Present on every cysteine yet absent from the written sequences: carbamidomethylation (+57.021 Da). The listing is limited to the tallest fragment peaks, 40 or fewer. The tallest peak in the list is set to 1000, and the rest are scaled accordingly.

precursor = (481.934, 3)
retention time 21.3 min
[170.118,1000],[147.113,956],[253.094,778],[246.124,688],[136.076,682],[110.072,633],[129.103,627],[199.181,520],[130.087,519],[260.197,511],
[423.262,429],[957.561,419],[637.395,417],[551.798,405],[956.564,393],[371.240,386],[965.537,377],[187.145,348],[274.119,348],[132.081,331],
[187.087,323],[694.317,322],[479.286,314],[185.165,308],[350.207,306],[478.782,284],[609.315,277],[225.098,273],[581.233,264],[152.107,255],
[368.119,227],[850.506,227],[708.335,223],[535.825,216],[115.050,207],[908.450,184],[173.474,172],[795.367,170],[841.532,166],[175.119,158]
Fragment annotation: immonium H at 110.072 | y1-H2O at 129.103 | y1-NH3 at 130.087 | immonium Y at 136.076 | y1 at 147.113 | a2 at 199.181 | y2 at 260.197 | DHD internal at 368.119 | y3 at 423.262 | y8++ at 551.798 | y9++ at 609.315 | y4 at 637.395 | b6 at 708.335 | y6 at 850.506 | y7 at 965.537
Assignment: LLDHDNVK[hydroxyisobutyryl]YLK
ID confidence: 90%
Could also be: none
Chemical formula: C66H106N16O20; Share of listed intensity explained: 45%; Bond coverage: 9 of 10; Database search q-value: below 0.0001; Measured neutral mass: 1442.780 Da; Order not shown by the fragments: none

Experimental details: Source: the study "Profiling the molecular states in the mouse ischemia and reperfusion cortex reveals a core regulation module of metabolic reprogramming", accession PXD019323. In terms of species, the sample is from Mus musculus. Enzymatic digestion was performed using trypsin. Instrument: Q Exactive Plus; fragmentation: HCD.